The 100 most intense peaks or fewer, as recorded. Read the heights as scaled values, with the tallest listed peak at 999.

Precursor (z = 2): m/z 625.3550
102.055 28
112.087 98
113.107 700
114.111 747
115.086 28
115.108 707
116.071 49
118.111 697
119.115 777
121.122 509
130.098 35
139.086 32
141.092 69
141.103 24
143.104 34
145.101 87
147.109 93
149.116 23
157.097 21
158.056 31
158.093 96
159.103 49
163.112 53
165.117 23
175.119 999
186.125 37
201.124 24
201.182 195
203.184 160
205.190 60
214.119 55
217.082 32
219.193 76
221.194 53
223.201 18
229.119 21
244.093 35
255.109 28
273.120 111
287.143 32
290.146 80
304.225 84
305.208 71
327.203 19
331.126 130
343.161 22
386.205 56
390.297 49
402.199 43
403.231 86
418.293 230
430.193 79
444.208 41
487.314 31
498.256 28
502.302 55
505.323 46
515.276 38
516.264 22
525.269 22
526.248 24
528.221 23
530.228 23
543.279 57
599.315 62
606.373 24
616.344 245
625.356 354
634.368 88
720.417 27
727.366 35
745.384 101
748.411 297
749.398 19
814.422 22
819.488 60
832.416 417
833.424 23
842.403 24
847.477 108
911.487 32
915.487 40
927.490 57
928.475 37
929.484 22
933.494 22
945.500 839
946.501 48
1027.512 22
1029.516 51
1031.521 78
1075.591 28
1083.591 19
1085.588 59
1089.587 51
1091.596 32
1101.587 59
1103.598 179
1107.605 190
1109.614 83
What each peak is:
  102.055 immonium E
  112.087 immonium R-NH3
  113.107 reporter
  114.111 reporter
  115.108 reporter
  118.111 reporter
  119.115 reporter
  121.122 reporter
  158.093 y1-NH3
  175.119 y1
  186.125 NV-CO internal
  201.124 ID-CO internal
  214.119 NV internal
  217.082 SE internal
  229.119 ID internal
  244.093 EN internal
  273.120 y2-NH3
  290.146 y2
  327.203 NVI internal
  331.126 SEN internal
  343.161 ENV internal
  386.205 y3-NH3
  390.297 a1
  403.231 y3
  418.293 b1
  430.193 SENV internal
  487.314 b2-H2O
  502.302 y4
  505.323 b2
  599.315 y5-NH3
  606.373 a3
  616.344 y5
  625.356 prec^2
  634.368 b3
  720.417 a4
  727.366 y6-H2O
  745.384 y6
  748.411 b4
  819.488 a5
  832.416 y7
  833.424 y7 13C
  847.477 b5
  1075.591 b7
Peptide call: [iTRAQ8plex]-LSENVIDR (firm)
Calculated mass: 1248.6981 Da | Precursor mass error: -2.1 ppm | Bond coverage: 7 of 7

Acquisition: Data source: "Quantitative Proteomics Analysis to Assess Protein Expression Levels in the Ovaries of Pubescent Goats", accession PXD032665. The sample analysed here came from Capra hircus. Experimental condition: strain: Anhui white goat; material: ovary; itraq mix: prepubertal and pubertal ovaries. Peptides were generated by digestion with trypsin. Source instrument: Q Exactive HF.